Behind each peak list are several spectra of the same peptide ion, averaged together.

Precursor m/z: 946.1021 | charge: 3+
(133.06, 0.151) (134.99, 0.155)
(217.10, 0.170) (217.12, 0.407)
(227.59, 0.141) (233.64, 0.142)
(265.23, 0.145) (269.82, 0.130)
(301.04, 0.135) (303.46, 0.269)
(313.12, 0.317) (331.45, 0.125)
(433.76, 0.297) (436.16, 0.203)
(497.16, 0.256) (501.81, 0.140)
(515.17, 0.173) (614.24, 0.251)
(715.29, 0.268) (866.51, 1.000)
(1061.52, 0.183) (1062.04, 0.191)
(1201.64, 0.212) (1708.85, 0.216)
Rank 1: Q[Gln->pyro-Glu]GGSSDVTPN[Deamidated]GFSAMNTGFMPPLAAIER
Probability: 50%
Other possibilities: Q[Gln->pyro-Glu]GGSSDVTPNGFSAMN[Deamidated]TGFMPPLAAIER, probability 5%
Too few site-determining ions to place the modification firmly.
Marked peaks, taking the likeliest candidate: 313.12: b_4, 433.76: y_8^2, 497.16: b_6-18, 515.17: b_6, 614.24: b_7, 715.29: b_8, 866.51: y_8, 1201.64: y_11

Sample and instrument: Organism(s): Escherichia coli. The experiment used HCD for fragmentation.